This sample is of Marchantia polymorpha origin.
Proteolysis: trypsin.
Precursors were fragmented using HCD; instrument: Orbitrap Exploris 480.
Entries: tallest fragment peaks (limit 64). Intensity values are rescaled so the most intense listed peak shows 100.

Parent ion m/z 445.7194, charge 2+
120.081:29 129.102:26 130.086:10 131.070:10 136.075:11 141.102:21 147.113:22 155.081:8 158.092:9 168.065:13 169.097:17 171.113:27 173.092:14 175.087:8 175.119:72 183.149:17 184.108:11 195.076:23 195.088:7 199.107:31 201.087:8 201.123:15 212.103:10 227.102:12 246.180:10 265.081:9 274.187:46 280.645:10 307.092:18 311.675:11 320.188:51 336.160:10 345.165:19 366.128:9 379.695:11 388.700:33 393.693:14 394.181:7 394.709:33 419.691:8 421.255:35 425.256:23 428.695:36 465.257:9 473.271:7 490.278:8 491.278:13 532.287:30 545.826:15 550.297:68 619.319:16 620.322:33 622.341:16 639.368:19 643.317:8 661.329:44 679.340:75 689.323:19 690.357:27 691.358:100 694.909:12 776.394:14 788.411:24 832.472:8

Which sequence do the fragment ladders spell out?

Precursor at m/z 445.7194 and 2+, hence neutral mass 889.424 Da.

y series | from C-terminus | start H2O + H+ (19.018):
y1 175.119: +156.101 = R
y2 274.187: +99.068 = V
y3 421.255: +147.068 = F
y4 550.297: +129.042 = E
y5 679.340: +129.043 = E
y6 776.394: +97.054 = P
Remaining mass between the last y ion and MH+: 114.04 = N

The peptide that matches is NPEEFVR, with a calculated mass of 889.429 Da.

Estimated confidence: firm, 99%
Assigned peaks: [(679.340, "y5"), (175.119, "y1"), (550.297, "y4"), (274.187, "y2"), (661.329, "y5-H2O"), (421.255, "y3"), (388.700, "y6++"), (532.287, "y4-H2O"), (120.081, "immonium F"), (195.076, "b2-NH3"), (776.394, "y6"), (379.695, "y6-H2O++"), (184.108, "a2"), (212.103, "b2"), (158.092, "y1-NH3")]